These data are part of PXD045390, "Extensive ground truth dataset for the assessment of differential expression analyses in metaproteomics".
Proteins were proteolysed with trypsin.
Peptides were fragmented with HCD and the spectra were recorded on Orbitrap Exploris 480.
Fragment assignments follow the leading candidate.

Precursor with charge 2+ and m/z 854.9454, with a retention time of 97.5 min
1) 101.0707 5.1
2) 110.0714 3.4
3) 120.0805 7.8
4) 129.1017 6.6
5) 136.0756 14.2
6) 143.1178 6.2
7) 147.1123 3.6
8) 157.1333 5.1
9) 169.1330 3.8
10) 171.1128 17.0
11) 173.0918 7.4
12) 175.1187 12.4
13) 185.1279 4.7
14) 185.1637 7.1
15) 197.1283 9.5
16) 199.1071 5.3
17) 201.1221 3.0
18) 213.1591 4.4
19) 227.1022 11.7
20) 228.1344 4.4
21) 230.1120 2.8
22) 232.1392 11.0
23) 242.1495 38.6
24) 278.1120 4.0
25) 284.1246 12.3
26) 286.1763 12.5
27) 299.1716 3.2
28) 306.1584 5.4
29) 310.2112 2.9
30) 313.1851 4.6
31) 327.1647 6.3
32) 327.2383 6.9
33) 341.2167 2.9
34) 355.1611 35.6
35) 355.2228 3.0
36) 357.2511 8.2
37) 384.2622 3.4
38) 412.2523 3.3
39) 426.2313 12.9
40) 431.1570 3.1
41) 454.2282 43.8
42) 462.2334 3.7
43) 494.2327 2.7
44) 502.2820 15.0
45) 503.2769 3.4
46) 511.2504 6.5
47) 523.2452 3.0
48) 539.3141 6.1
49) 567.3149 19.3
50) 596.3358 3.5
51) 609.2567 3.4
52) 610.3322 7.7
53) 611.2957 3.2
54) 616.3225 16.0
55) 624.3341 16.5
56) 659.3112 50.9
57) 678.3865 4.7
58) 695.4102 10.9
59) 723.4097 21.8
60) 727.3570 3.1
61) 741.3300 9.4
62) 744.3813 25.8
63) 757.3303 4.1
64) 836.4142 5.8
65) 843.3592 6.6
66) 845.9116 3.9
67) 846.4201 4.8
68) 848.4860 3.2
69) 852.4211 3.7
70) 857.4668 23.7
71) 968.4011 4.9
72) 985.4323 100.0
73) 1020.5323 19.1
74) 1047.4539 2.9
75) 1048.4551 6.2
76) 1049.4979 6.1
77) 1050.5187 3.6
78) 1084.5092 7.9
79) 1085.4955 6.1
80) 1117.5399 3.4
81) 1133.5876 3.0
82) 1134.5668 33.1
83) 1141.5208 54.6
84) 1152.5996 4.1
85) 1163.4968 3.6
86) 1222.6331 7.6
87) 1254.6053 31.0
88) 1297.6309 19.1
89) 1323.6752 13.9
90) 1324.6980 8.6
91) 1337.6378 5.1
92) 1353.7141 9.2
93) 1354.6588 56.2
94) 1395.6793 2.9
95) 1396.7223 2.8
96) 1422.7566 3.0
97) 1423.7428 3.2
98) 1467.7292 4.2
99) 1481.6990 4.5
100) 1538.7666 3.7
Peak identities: 175.1187: y1 +R; 306.1584: y2 +M; 502.2820: y4 +PV; 616.3225: y5 +N; 744.3813: y6 +Q; 857.4668: y7 +I; 1020.5323: y8 +Y; 1134.5668: y9 +N; 1297.6309: y10 +Y; 1354.6588: y11 +G; 1467.7292: y12 +L; 1538.7666: y13 +A; 171.1128: b2 +VA; 242.1495: b3 +A; 412.2523: b5 +LG; 852.4211: b8 +YNY; 727.3570: y6-NH3; 1117.5399: y9-NH3; 1337.6378: y11-NH3; 143.1178: a2; 384.2622: a5; 846.4201: prec-NH3(2+); 313.1851: int(AALG); 101.0707: imm. Q; 136.0756: imm. Y
Proposed sequence: VAALGYNYIQNPVMR
Assignment confidence: 99%
PTMs: none
Chemical formula: C77H121N21O21S
Theoretical neutral mass: 1707.8767 Da
Mass error: -0.2 ppm
Matched intensity: 32%
Bond coverage: 12 of 14
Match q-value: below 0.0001